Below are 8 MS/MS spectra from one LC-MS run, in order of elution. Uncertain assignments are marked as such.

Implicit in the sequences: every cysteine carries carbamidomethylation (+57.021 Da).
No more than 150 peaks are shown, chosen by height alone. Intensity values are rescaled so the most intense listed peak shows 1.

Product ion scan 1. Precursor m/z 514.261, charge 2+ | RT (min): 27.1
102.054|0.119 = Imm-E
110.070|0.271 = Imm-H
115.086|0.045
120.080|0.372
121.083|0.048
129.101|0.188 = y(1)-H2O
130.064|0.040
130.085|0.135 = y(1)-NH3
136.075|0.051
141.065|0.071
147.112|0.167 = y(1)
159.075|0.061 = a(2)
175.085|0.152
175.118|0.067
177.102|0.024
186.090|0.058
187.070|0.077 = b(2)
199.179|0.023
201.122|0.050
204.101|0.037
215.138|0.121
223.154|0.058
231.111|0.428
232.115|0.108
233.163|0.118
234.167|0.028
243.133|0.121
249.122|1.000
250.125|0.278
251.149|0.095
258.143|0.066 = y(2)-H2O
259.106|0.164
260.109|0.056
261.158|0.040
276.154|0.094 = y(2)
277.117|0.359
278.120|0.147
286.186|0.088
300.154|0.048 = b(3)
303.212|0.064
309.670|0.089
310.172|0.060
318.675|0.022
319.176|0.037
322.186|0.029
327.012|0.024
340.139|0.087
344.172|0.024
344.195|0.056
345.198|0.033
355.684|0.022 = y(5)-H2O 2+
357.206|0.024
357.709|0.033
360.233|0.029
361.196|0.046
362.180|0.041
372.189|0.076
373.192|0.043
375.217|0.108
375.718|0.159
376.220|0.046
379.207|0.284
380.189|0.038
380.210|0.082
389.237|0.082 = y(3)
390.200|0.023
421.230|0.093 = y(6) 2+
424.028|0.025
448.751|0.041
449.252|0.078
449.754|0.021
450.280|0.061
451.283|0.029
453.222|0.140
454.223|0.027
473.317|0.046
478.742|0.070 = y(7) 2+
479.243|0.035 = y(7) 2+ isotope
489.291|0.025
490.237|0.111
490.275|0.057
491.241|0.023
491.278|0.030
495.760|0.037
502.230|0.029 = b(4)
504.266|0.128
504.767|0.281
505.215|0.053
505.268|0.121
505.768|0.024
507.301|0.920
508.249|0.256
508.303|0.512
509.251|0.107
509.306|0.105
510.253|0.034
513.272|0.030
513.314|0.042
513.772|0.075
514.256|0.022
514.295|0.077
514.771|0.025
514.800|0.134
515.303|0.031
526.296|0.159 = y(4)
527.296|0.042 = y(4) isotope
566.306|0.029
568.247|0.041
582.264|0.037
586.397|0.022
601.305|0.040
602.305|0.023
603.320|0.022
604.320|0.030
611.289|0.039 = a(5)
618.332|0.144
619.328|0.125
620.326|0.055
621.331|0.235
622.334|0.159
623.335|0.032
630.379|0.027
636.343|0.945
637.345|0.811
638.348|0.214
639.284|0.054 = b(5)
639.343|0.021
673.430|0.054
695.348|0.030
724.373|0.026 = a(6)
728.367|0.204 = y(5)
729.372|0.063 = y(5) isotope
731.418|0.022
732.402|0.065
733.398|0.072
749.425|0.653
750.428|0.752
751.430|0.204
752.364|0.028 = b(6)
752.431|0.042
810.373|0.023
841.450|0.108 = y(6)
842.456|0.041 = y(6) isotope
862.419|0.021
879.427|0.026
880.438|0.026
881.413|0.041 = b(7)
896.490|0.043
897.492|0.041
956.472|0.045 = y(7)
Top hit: ADLW(ox)HIEK
How sure: 40%
Alternative assignments: another sequence or form (60%)

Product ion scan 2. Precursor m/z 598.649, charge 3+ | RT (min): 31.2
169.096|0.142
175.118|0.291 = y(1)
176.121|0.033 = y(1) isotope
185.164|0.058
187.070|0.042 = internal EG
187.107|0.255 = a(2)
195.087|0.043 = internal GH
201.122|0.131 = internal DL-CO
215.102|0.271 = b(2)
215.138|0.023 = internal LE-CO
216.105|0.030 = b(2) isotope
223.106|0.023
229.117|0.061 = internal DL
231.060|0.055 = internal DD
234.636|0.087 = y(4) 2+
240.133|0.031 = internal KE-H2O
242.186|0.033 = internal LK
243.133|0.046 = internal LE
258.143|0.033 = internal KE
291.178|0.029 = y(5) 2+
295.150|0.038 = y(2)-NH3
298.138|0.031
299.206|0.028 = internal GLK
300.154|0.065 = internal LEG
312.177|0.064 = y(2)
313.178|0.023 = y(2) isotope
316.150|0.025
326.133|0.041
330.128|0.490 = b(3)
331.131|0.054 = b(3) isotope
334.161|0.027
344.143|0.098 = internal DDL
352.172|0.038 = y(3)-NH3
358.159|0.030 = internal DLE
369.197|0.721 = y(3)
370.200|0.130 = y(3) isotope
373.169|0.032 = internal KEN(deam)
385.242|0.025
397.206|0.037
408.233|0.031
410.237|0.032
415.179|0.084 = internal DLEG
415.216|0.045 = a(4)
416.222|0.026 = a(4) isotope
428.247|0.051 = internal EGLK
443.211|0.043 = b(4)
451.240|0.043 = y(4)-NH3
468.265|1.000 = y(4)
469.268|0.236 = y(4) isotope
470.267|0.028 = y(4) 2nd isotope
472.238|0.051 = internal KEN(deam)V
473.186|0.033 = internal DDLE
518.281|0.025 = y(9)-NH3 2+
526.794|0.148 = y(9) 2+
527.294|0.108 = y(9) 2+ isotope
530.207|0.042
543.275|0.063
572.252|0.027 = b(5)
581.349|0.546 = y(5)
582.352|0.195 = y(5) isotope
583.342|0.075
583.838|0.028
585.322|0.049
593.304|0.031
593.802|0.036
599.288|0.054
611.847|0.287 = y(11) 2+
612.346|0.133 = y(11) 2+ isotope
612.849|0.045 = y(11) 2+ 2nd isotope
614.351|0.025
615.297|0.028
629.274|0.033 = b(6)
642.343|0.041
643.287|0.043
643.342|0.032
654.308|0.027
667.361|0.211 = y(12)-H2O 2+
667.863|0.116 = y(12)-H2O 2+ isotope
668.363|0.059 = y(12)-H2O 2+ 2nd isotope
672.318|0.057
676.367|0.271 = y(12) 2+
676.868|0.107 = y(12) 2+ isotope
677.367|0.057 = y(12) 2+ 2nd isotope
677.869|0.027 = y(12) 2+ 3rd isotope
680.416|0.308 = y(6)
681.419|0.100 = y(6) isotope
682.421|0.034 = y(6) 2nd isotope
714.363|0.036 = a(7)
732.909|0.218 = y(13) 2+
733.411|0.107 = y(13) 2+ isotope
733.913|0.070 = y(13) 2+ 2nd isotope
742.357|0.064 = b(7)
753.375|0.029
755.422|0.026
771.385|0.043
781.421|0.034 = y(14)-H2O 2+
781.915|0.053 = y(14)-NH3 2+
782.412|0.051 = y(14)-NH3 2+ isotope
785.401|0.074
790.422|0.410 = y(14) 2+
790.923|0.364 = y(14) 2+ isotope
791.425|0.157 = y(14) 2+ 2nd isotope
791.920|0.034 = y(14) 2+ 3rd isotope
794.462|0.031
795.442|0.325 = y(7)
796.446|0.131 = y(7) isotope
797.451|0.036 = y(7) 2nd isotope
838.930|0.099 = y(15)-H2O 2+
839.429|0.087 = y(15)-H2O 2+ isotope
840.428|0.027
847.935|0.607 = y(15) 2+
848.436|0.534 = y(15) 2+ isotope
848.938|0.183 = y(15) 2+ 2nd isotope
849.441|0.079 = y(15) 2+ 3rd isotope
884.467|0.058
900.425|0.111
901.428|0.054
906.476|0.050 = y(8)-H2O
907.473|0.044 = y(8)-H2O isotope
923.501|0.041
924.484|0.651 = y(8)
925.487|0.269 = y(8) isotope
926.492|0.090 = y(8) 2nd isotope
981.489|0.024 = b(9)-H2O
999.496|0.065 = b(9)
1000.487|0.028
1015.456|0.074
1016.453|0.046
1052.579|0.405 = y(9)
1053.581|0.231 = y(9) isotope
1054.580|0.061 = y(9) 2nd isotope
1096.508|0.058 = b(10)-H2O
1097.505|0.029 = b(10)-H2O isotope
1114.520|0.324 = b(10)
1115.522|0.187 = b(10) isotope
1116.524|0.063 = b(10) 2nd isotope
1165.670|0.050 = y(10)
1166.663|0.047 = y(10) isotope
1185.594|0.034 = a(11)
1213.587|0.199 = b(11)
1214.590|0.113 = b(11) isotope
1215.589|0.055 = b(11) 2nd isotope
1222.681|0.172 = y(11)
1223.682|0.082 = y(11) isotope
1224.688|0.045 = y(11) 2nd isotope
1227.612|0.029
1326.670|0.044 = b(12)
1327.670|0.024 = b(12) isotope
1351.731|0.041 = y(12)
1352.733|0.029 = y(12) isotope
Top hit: VDDLEGLKEN(deam)VIVGHR
How sure: 99%
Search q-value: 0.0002

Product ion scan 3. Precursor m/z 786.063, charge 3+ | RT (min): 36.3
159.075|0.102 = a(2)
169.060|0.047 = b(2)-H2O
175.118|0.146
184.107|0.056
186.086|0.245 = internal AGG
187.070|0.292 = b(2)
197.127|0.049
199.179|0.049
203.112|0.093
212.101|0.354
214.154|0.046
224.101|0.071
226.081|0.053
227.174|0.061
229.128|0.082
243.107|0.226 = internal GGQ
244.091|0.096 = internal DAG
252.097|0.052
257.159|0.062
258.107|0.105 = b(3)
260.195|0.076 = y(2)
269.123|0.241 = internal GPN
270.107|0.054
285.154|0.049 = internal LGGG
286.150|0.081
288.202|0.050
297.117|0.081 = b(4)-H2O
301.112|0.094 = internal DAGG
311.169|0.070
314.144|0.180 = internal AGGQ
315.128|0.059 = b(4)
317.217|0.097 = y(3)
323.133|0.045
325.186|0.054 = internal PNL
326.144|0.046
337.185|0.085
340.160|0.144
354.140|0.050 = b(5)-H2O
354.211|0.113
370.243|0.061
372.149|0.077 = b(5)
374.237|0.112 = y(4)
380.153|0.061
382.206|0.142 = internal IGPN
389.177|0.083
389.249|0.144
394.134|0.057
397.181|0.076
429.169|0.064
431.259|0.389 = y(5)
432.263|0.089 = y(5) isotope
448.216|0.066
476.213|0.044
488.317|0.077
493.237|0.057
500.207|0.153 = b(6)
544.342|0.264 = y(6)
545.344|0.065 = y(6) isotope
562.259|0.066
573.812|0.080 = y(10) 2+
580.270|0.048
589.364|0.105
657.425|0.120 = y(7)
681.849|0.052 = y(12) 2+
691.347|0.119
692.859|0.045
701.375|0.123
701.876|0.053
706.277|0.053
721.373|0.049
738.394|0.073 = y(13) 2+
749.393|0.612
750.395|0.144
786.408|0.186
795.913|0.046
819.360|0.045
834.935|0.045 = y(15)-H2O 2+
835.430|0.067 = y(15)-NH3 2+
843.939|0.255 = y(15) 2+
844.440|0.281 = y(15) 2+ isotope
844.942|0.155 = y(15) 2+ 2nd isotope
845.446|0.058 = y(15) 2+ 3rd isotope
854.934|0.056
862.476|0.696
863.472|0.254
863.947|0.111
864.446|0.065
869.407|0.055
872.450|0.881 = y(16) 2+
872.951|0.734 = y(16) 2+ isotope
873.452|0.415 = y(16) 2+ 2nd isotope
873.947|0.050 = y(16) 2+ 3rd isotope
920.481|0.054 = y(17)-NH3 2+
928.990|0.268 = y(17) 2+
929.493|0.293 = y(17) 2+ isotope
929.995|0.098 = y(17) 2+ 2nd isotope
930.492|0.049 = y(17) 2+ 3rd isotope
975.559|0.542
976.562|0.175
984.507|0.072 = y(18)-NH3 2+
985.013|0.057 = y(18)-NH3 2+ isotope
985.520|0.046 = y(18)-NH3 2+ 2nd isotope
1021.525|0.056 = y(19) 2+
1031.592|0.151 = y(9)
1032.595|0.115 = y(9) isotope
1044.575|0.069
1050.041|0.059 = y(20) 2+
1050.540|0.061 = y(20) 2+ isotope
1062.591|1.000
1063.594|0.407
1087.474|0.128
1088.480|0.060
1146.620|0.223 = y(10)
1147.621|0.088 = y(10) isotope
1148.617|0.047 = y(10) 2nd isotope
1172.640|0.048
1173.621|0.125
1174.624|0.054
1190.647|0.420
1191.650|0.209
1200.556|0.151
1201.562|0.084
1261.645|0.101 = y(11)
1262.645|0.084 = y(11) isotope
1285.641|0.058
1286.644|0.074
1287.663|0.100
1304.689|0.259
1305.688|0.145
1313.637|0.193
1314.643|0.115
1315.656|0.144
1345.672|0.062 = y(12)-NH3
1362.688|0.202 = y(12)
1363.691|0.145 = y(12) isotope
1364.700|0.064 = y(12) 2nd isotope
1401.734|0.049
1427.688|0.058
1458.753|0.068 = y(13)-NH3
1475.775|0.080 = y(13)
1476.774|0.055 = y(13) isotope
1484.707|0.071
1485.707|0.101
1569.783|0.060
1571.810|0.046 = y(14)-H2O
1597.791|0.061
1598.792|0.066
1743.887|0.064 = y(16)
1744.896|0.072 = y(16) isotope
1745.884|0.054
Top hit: ADAGGQIGPNLTDDRW(diox)ILGGGIK
How sure: 85%
Alternative assignments: another sequence or form (15%)
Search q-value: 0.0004

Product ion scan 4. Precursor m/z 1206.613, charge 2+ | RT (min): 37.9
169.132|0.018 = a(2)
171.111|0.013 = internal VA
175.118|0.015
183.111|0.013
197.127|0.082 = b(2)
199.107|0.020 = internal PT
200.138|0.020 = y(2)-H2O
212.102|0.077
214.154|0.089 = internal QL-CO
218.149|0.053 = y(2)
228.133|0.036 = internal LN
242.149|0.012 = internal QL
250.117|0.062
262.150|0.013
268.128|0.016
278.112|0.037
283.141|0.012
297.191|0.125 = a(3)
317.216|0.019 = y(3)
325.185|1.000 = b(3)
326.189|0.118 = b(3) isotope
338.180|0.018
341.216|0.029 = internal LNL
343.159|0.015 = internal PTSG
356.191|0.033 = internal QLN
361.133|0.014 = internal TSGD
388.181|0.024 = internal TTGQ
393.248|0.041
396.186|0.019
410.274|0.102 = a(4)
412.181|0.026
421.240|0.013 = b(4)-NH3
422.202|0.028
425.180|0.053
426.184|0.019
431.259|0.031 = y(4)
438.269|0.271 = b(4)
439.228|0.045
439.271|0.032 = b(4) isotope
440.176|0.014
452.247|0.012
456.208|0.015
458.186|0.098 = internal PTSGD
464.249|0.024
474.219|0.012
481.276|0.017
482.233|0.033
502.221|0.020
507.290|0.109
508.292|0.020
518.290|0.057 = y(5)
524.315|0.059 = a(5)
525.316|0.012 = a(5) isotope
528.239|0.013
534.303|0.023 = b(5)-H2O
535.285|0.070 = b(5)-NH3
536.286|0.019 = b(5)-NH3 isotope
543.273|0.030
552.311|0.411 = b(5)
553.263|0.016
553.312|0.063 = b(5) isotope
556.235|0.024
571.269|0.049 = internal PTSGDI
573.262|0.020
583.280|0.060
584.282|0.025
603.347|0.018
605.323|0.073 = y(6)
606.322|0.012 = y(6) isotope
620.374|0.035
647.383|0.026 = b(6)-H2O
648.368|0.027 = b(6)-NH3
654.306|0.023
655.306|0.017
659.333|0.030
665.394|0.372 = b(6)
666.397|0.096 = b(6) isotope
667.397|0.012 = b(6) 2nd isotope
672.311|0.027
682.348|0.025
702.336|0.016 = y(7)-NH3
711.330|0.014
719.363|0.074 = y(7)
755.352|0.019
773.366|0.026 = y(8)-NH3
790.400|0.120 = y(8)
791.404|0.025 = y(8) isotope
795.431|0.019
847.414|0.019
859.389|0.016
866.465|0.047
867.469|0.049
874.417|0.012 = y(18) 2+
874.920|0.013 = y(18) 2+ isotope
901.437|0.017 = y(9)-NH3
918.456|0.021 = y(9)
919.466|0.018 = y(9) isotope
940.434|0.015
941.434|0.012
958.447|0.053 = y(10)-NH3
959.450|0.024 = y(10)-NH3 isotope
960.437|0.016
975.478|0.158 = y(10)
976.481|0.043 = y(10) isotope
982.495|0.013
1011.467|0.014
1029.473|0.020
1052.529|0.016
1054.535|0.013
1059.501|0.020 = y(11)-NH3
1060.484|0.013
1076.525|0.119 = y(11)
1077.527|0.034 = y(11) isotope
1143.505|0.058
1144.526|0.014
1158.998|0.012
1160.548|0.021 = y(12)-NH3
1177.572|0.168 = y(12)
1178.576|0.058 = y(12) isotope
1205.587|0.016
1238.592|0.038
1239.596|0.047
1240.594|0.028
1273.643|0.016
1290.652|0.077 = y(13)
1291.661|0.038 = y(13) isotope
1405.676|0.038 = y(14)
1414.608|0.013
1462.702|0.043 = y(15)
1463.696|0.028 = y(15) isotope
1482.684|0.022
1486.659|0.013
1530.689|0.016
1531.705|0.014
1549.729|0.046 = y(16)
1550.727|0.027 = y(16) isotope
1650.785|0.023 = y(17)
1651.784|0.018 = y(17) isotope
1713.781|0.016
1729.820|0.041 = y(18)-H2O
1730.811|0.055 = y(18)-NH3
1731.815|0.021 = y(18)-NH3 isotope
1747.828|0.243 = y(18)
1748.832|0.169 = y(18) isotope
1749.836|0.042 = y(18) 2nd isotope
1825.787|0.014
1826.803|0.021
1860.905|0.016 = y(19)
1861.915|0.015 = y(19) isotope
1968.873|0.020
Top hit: (+26)-LGQLNLPTSGDITTGQANSSNVAK
How sure: 90%
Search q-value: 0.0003

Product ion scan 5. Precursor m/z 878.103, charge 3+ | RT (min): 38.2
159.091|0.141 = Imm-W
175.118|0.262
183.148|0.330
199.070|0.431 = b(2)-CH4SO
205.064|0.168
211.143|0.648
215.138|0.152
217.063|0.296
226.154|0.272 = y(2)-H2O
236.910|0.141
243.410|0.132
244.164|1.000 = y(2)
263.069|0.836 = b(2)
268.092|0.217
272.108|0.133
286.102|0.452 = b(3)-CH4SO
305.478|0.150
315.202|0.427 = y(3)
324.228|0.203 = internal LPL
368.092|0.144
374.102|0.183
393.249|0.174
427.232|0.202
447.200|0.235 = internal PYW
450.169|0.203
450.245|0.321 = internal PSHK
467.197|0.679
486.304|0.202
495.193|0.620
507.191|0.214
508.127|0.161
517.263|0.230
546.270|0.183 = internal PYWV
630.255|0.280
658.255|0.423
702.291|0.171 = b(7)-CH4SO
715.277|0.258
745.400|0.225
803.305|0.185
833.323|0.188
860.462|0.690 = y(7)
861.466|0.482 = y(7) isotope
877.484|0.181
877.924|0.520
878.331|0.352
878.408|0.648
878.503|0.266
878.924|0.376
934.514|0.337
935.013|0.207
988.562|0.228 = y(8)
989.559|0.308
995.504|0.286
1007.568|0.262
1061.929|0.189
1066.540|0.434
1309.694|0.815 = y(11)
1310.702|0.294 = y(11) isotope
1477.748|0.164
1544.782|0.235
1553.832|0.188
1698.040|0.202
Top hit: M(ox)DSN(deam)STLPLLSFPSHKPYWVAPK
How sure: 85%
Alternative assignments: another sequence or form (15%)

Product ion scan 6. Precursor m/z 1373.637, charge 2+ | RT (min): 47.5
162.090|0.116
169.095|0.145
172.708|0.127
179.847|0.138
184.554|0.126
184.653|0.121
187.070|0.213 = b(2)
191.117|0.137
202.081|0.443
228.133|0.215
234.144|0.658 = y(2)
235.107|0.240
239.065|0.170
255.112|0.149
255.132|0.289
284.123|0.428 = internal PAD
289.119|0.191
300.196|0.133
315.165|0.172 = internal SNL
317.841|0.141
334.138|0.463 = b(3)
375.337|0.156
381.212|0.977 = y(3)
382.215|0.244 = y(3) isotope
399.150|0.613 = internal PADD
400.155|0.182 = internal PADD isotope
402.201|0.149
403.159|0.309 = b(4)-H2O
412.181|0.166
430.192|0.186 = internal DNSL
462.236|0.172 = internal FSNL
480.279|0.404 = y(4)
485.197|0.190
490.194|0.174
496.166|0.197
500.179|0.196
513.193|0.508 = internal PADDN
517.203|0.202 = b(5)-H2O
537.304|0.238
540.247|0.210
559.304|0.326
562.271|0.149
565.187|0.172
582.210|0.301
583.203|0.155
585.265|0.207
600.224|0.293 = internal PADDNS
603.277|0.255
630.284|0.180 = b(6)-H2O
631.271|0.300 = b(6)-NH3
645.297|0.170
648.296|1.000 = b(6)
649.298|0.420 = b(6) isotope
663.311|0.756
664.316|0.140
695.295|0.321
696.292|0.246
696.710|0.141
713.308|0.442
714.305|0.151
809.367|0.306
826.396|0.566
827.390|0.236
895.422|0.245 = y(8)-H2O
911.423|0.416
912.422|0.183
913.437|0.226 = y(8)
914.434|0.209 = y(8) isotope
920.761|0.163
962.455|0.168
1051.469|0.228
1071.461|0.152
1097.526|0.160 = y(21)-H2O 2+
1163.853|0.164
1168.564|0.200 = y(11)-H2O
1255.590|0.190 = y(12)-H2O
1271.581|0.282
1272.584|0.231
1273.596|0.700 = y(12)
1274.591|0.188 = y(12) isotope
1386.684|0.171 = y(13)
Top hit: DAFSNLPADDNSLISSSVSGSW(ox)VFSK
How sure: 40%
Alternative assignments: another sequence or form (60%)

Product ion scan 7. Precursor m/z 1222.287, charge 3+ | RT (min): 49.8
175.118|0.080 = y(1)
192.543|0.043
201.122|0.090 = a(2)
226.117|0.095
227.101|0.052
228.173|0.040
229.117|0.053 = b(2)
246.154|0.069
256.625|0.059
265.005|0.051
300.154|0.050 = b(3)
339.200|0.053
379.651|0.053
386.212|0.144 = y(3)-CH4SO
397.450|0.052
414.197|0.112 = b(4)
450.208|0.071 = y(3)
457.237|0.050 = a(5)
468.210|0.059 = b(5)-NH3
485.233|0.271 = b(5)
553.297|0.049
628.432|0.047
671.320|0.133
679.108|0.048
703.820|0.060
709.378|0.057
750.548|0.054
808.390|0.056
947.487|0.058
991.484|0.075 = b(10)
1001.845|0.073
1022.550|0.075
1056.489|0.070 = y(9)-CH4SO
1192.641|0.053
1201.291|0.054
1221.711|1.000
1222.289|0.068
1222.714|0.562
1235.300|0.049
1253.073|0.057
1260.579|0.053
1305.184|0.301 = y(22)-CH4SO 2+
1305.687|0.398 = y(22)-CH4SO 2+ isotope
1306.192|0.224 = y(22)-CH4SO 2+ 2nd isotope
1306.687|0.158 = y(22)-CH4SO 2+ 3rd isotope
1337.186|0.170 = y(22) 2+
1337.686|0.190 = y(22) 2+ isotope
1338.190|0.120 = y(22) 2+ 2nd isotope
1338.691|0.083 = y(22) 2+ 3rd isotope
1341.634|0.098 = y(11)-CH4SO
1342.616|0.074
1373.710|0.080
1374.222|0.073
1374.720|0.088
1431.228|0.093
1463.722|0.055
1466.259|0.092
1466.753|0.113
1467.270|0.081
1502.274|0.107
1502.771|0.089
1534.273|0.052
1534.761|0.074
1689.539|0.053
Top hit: DIANAIAANHPEVYLIVLLIDERPEEVTDM(ox)QR at M+1
How sure: 60%
Alternative assignments: another sequence or form (40%)

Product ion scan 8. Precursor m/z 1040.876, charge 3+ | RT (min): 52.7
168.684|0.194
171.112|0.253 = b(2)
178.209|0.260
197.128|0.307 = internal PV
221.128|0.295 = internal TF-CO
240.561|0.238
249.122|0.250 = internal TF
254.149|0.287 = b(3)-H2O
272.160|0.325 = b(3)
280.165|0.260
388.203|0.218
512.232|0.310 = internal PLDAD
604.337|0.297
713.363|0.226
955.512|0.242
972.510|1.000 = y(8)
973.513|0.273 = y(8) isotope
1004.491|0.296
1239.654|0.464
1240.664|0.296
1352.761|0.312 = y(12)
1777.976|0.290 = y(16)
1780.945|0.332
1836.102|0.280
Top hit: AVTFFN(deam)DVLSFTPVTQLGPIPLDADWKK
How sure: 50%
Alternative assignments: AVTFFNDVLSFTPVTQLGPIPLDADWKK at M+1 (5%); another sequence or form (45%)
Deamidation and a 13C precursor both add about 1 Da.

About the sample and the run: The sample was taken from Flavobacterium johnsoniae UW101. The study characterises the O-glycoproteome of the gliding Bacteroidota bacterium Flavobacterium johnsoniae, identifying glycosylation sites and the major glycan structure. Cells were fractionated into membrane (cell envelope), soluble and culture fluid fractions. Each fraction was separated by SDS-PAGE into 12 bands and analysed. Conditions of this sample: strain: UW101; material: soluble fraction; extract: SDS-PAGE gel bands, trypsin digest. Digestion protease: trypsin. Spectra from Orbitrap Fusion Lumos.